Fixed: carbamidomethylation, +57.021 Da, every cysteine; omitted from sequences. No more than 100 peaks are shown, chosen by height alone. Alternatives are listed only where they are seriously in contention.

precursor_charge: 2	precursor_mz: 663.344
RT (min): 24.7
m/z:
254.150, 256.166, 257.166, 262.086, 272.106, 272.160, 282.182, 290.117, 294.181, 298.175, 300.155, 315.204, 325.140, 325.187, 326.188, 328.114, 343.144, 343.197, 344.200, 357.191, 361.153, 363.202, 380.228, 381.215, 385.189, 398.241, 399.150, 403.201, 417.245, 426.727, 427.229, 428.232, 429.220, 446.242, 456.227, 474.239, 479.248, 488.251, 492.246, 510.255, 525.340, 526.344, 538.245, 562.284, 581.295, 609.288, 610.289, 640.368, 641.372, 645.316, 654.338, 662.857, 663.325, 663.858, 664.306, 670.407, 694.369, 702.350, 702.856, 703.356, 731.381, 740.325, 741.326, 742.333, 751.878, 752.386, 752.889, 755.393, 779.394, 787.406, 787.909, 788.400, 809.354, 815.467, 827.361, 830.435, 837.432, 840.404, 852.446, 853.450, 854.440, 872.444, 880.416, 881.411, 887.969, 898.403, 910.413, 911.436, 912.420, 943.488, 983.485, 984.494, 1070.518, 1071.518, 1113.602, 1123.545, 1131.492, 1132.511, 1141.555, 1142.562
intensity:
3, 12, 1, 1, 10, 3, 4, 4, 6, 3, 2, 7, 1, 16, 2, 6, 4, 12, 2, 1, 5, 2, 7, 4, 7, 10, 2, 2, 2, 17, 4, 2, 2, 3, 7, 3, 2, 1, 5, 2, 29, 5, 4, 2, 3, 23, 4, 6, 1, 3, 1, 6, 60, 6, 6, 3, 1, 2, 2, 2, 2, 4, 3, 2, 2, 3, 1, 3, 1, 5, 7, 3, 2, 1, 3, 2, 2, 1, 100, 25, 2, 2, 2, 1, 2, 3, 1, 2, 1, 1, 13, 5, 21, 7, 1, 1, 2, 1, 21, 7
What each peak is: y3 = 315.204, y5 = 525.340, y6 = 640.368, y7 = 755.393, y8 = 852.446, y8 2+ = 426.727, y9 = 983.485, y9 2+ = 492.246, y10 = 1070.518, y11 = 1141.555, b3 = 256.166, b4 = 343.197, b5 = 474.239, b9 = 898.403, y3-NH3 = 298.175, y11-H2O = 1123.545, b4-H2O = 325.187, b5-H2O = 456.227, a5 = 446.242, parent-H2O 2+ = 654.338, int. LAS-H2O = 254.150, int. ASM-H2O = 272.106, int. LAS = 272.160, int. PLA = 282.182, int. ASM = 290.117, int. PDD = 328.114, int. LASM = 403.201, int. PDDPLA = 609.288, b4-H2O isotope = 326.188, b4 isotope = 344.200, y8 2+ isotope = 427.229, y5 isotope = 526.344, int. PDDPLA isotope = 610.289, y6 isotope = 641.372, y8 isotope = 853.450, y9 isotope = 984.494, y10 isotope = 1071.518, y11 isotope = 1142.562
Top hit: ALASMPDDPLAPK (prob. 99%)
Modified residues: none | Chemical formula: C58H96N14O19S | Theoretical neutral mass: 1324.6697 Da | Intensity explained: 64% | From protein: Serine/threonine protein kinase (MXAN_6570, Q1CY31) | Taxon: Myxococcus xanthus

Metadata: The sample was obtained from Myxococcus xanthus DK 1622. Sample details: strain: DK1622 background; material: cells. Enzymatic digestion was performed using trypsin. Tandem mass spectra were obtained on Orbitrap Exploris 480 by means of HCD fragmentation.